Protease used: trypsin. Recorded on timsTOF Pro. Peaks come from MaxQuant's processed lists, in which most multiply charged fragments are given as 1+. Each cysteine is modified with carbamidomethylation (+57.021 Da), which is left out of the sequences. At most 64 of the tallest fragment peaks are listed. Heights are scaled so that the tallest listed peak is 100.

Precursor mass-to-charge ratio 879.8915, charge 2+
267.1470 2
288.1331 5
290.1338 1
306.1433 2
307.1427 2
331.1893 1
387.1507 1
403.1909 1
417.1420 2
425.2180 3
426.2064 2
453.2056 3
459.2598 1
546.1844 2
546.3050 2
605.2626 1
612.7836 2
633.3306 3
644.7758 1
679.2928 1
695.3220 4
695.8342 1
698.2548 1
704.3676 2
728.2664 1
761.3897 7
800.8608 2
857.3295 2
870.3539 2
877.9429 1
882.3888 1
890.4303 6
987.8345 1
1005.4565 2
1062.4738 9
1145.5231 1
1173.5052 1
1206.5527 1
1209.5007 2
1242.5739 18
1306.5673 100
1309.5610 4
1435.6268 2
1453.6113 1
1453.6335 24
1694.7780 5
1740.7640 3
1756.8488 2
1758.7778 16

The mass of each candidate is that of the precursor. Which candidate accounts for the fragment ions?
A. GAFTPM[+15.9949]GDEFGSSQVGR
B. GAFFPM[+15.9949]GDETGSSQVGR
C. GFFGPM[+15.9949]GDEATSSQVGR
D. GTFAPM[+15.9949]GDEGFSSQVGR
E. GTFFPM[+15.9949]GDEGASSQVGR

The answer is E, GTFFPM[+15.9949]GDEGASSQVGR.

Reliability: near certain, 99%
Identified fragments: b(3)-H2O at 288.1331 | b(3) at 306.1433 | int. PM[+15.9949]GD at 417.1420 | a(4) at 425.2180 | b(4) at 453.2056 | y(4) at 459.2598 | int. PM[+15.9949]GDE at 546.1844 | y(5) at 546.3050 | y(12)²⁺ at 605.2626 | y(6) at 633.3306 | y(13)-H2O²⁺ at 644.7758 | b(6)-H2O at 679.2928 | y(7) at 704.3676 | y(8) at 761.3897 | y(15)²⁺ at 800.8608 | y(9) at 890.4303 | y(10) at 1005.4565 | y(11) at 1062.4738 | y(12) at 1209.5007 | y(13)-CH4SO at 1242.5739 | y(13) at 1306.5673 | y(14)-H2O at 1435.6268 | y(14) at 1453.6335 | parent at 1758.7778